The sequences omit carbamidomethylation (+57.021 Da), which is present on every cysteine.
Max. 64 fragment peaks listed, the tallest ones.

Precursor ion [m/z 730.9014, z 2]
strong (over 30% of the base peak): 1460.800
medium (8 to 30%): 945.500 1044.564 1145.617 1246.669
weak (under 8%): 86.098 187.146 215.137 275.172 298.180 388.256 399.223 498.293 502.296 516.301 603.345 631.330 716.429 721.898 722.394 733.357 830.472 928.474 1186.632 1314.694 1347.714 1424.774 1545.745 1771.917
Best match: LTTTVDNLTNIQK
Probability: 99%
Molecular formula: C62H109N17O23
Precursor error: +0.0 ppm
Bond coverage: 12 of 12
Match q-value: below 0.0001
Taxon: Pseudomonas fluorescens
Precursor neutral mass: 1459.788 Da
Stretches of unproven order: none
Fragment annotation: 86.098 is L/I immonium, 187.146 is a2, 215.137 is b2, 275.172 is y2, 298.180 is b3-H2O, 388.256 is y3, 399.223 is b4-H2O, 498.293 is b5-H2O, 502.296 is y4, 516.301 is b5, 603.345 is y5, 631.330 is b6, 716.429 is y6, 721.898 is precursor-H2O^2, 722.394 is precursor-NH3^2, 830.472 is y7, 928.474 is y8-NH3, 945.500 is y8, 1044.564 is y9, 1145.617 is y10, 1186.632 is b11, 1246.669 is y11, 1314.694 is b12, 1347.714 is y12, 1460.800 is precursor

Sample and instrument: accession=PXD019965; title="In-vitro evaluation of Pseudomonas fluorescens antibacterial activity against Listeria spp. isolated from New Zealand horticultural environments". Biological source: Pseudomonas fluorescens. Sample details: material: cells; medium: BHI broth; time: 24 h growth; extract: whole-cell lysate, tryptic digest. Proteins were proteolysed with trypsin. The instrument in this experiment was TripleTOF 6600.